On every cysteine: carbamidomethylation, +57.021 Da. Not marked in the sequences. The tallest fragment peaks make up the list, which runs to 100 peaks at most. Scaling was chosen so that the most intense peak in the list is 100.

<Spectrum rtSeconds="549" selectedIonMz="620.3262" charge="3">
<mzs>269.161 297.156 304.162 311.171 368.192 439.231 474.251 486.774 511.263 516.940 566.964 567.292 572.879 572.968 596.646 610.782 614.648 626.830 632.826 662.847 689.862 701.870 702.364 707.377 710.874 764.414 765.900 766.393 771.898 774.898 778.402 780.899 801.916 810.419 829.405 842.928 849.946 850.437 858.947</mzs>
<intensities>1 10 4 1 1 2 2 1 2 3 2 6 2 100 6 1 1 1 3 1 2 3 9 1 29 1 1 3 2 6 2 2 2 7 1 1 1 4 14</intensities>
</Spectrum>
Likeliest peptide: AAPAQPAGPRPNAAREER
Confidence in the match: strong, 90%
Theoretical neutral mass: 1857.9558 Da | Precursor mass error: +0.5 ppm | Share of listed intensity explained: 87% | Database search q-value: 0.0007 | Species: Myxococcus xanthus | Neutral mass: 1857.957 Da
Identified fragments:
- int. PAQ, 297.16
- y2, 304.16
- b4, 311.17
- int. APAQ, 368.19
- b5, 439.23
- y16 3+, 572.97
- y17 3+, 596.65
- parent-NH3 3+, 614.65
- y11 2+, 626.83
- y13-H2O 2+, 701.87
- y13-NH3 2+, 702.36
- y13 2+, 710.87
- y14-H2O 2+, 765.90
- y14-NH3 2+, 766.39
- y14 2+, 774.90
- b16 2+, 778.40
- y15-NH3 2+, 801.92
- y15 2+, 810.42
- b17 2+, 842.93
- y16-H2O 2+, 849.95
- y16-NH3 2+, 850.44
- y16 2+, 858.95

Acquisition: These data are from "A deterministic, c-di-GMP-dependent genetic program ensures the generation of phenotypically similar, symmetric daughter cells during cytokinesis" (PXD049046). Organism: Myxococcus xanthus. Conditions of this sample: material: cells; treatment: biotin 100 µM and cephalexin 35 µg/ml; time: 4 h; medium: 1% CTT liquid medium; extract: streptavidin enrichment of biotinylated proteins, on-bead tryptic digest. Protein cleavage by trypsin. Acquisition details: instrument Orbitrap Exploris 480, fragmentation HCD.